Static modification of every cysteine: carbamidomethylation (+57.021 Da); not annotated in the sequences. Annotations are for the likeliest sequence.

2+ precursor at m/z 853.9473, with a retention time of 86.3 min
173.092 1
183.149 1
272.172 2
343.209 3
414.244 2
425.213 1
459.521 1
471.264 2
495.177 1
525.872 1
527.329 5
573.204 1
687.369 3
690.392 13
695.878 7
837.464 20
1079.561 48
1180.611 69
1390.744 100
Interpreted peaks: 1390.744 [y12], 1180.611 [y10], 1079.561 [y9], 837.464 [y7], 690.392 [y6], 695.878 [y12++], 527.329 [y5], 343.209 [y3], 687.369 [y12-NH3++], 272.172 [y2], 414.244 [y4], 173.092 [b2]
Plausible peptides:
1. TAGSPLTNQFYLAAPR, probability 0.99
Theoretical neutral mass: 1705.8788 Da
Precursor error: +0.7 ppm
Explained intensity: 97%
Cleavages seen: 10 of 15
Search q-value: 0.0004
Observed mass: 1705.880 Da
Peptide ends: one end was not made by the enzyme
Residues whose order the peaks leave open: T1-A2, G3-S4, P5-L6, N8-Q9, P15-R16

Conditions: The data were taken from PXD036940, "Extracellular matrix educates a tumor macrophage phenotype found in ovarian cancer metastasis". The sample was prepared from Homo sapiens. For digestion, trypsin was used. The mass spectrometer was Q Exactive.